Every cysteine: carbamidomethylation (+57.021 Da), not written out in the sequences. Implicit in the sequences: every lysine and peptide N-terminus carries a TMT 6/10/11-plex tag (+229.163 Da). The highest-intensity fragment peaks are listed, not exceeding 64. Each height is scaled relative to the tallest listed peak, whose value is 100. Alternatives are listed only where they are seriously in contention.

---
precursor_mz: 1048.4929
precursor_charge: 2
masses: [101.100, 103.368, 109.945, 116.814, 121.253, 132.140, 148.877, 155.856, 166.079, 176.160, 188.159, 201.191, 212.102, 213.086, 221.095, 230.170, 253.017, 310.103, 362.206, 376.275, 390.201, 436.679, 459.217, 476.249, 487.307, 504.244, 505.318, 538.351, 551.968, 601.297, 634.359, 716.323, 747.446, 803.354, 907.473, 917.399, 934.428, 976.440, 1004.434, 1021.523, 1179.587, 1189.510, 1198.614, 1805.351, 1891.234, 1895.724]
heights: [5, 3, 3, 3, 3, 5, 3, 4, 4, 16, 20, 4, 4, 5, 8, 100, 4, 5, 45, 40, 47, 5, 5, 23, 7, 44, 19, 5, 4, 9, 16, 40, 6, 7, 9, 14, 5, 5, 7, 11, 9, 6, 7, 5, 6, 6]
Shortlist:
#1 CNPDSNSANCLEEK 99%
Elemental formula: C78[13C]8H140N22[15N]2O32S2 | Calculated monoisotopic mass: 2094.9716 Da | Precursor error: -0.2 ppm | Matched intensity: 77% | Bond coverage: 13 of 13 | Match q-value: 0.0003 | Source protein: Serglycin (SRGN, P10124) | Position in protein: 40-53 | Species: Homo sapiens | Measured neutral mass: 2094.971 Da
Peak labels: 376.275 y1 +K; 505.318 y2 +E; 634.359 y3 +E; 747.446 y4 +L; 907.473 y5 +C; 1021.523 y6 +N; 1179.587 y8 +SA; 390.201 b1 +C; 504.244 b2 +N; 601.297 b3 +P; 716.323 b4 +D; 803.354 b5 +S; 917.399 b6 +N; 1004.434 b7 +S; 1189.510 b9 +AN; 487.307 y2-H2O; 362.206 a1; 476.249 a2; 976.440 a7; 212.102 internal NP; 213.086 internal PD; 230.170 tag ion

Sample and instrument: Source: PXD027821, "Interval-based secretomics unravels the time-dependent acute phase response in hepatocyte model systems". The biological material was derived from Homo sapiens. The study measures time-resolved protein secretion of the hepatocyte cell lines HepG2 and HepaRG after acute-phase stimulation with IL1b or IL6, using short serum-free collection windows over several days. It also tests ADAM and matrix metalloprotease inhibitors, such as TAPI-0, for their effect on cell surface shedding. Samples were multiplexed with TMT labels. Experimental condition: material: secretome (cell culture supernatant). Proteins were subjected to digestion with trypsin. Spectra from Q Exactive.